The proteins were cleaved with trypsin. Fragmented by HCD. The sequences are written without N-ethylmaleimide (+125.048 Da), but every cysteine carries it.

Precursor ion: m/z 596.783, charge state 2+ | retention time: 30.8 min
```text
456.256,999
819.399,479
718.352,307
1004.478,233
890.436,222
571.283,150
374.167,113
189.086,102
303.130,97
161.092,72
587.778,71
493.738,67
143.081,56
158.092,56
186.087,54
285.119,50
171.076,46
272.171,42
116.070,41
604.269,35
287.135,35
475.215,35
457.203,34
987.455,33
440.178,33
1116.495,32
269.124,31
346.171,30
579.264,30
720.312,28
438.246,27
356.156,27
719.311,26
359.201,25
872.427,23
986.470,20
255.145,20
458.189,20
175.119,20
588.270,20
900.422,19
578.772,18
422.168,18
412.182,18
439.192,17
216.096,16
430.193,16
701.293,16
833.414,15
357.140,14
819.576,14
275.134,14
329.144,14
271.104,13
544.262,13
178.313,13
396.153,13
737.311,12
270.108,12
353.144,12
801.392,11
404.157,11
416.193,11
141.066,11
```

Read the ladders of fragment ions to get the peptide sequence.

For the precursor at m/z 596.783 in charge state 2+, the neutral mass is 1191.551 Da.

Starting from water plus a proton (19.018), the y series reads from the C-terminus:
y1 175.119: +156.101 = R
y2 272.171: +97.052 = P
y3 359.201: +87.030 = S
y4 456.256: +97.055 = P
y5 571.283: +115.027 = D
y6 718.352: +147.069 = F
y7 819.399: +101.047 = T
y8 890.436: +71.037 = A
y9 1004.478: +114.042 = N
Last y -> MH+ (whole peptide): 188.08 = a gap consistent with G + M, or S + T

b fragments, read from the N-terminus, starting with one proton (1.007):
b2 189.086: +188.079 = a gap consistent with G + M, or S + T
b3 303.130: +114.044 = N
b4 374.167: +71.037 = A
b5 475.215: +101.048 = T
b7 737.311: +262.096 = a gap consistent with D + F, or M + M

Sequence with mass gaps: <gap 188.079>NATFDPSPR.

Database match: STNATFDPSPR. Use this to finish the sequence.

188.079 Da is ST, whose residues add up to 188.080.
Peptide mass: 1191.552 Da (calculated).

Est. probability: 99%
Annotated peaks:
y1-NH3 158.09
a2 161.09
b2-H2O 171.08
y1 175.12
internal NA 186.09
b2 189.09
internal TN 216.10
y2-NH3 255.15
internal TNA-H2O 269.12
y2 272.17
a3 275.13
b3-H2O 285.12
internal TNA 287.14
b3 303.13
a4 346.17
b4-H2O 356.16
b4-NH3 357.14
y3 359.20
b4 374.17
y4-H2O 438.25
y4 456.26
b5-H2O 457.20
b5-NH3 458.19
b5 475.22
y9-H2O²⁺ 493.74
y10-H2O²⁺ 544.26
y5 571.28
precursor-H2O²⁺ 587.78
precursor-NH3²⁺ 588.27
b6-H2O 604.27
y6 718.35
b7 737.31
y7-H2O 801.39
y7 819.40
y8-H2O 872.43
y8 890.44
y9-H2O 986.47
y9-NH3 987.46
y9 1004.48